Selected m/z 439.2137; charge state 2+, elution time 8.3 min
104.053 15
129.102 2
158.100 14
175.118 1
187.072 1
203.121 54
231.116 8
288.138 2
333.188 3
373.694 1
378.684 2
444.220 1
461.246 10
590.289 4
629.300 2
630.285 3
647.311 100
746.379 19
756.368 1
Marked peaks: y1 175.118; y3 333.188; y4 461.246; y5 590.289; y6 647.311; y7 746.379; y7²⁺ 373.694; b2 231.116; b3 288.138; y4-NH3 444.220; y6-H2O 629.300; y6-NH3 630.285; a2 203.121; internal GE 187.072; immonium M 104.053
Best candidate: MVGEQTGR
Reliability: firm
Modifications: none
Precursor error: +0.6 ppm
Bond coverage: 6 of 7
Protein match: Alpha-glucan phosphorylase (Amuc_0235, B2UMC9)
Protein's organism: Akkermansia muciniphila
Neutral mass: 876.413 Da

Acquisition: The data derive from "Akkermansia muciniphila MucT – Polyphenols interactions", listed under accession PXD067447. In terms of species, the sample is from Akkermansia muciniphila ATCC BAA-835. Sample details: strain: MucT (ATCC BAA-835); material: cells; medium: basal medium; treatment: vehicle control; time: 12 h. The proteins had been digested by trypsin. Mass spectrometer: Orbitrap Exploris 480. Fragmentation method: HCD.